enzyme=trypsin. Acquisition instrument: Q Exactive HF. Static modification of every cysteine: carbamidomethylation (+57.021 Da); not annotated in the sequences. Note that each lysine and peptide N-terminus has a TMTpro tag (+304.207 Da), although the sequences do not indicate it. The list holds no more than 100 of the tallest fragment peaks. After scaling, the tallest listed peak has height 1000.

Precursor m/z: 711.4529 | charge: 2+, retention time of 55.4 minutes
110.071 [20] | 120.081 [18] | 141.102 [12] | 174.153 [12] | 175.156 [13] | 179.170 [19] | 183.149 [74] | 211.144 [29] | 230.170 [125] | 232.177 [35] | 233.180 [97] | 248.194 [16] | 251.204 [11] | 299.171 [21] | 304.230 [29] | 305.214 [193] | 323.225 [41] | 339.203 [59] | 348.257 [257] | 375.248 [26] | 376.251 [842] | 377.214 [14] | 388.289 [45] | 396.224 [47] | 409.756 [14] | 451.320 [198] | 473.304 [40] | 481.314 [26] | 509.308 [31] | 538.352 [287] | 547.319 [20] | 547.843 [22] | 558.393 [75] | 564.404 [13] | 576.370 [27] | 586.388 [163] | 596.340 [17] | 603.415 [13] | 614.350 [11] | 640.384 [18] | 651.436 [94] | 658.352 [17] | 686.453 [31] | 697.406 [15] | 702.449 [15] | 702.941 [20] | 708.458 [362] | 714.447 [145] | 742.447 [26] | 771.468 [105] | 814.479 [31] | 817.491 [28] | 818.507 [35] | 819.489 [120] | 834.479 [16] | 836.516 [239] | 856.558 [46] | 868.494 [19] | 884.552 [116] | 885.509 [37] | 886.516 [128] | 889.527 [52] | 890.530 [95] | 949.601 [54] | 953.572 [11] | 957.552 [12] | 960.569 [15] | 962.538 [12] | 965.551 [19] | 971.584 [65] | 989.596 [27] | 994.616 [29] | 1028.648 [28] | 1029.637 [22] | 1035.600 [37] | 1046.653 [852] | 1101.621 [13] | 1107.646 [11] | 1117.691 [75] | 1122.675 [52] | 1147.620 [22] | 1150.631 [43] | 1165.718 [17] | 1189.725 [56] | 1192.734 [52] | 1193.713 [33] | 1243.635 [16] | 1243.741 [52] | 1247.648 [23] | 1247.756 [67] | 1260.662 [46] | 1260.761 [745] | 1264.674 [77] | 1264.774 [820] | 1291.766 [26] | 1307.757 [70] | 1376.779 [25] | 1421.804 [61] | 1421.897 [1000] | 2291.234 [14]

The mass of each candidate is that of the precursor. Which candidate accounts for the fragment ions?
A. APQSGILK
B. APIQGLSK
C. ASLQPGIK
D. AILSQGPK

APIQGLSK, choice B.

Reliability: firm
Annotated peaks: 1421.897 prec, 1046.653 y7, 376.251 b1, 708.458 y4, 538.352 y2, 348.257 a1, 836.516 y5, 451.320 y1, 305.214 intact tag, 586.388 b3, 714.447 b4, 819.489 y5-NH3, 884.552 b6, 771.468 b5, 651.436 y3, 558.393 a3, 183.149 internal-PI-CO, 971.584 b7, 339.203 internal-PIQ, 949.601 y6, 396.224 internal-PIQG, 856.558 a6, 473.304 b2, 818.507 y5-H2O, 686.453 a4, 509.308 internal-PIQGL, 211.144 internal-PI, 1028.648 y7-H2O, 299.171 internal-IQG, 702.941 prec-NH3++, 596.340 internal-PIQGLS, 702.449 prec-H2O++, 409.756 y5-H2O++, 953.572 b7-H2O